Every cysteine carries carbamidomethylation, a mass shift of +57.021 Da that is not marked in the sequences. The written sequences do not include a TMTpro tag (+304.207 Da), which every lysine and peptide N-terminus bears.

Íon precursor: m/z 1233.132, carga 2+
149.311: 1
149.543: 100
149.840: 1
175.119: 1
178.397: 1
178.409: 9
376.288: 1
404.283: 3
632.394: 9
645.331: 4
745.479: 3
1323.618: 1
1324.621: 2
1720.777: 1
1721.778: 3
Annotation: 175.119 (y1 +R), 645.331 (y5), 1323.618 (y11), 1720.777 (y15), 404.283 (b1 +V), 632.394 (b3 +LD), 745.479 (b4 +I), 376.288 (a1), 1324.621 (y11 iso1)
Call: VLDIPGQDSETVFDIQNDR
Confidence: fairly high
Alternative assignments: -
Mods: only the fixed ones
Chemical formula: C100[13C]7H170N26[15N]2O38
Matched intensity: 18%
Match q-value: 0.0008
Source protein: Serine/threonine-protein kinase N2 (PKN2, Q16513)
Order not shown by the fragments: L2-D3, P5-D8, S9-D14, I15-D18

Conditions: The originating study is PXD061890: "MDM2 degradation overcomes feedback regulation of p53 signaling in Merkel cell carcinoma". Sample source (organism): Homo sapiens. Proteolysis: trypsin. The spectra come from Orbitrap Fusion Lumos, and fragmentation was by HCD.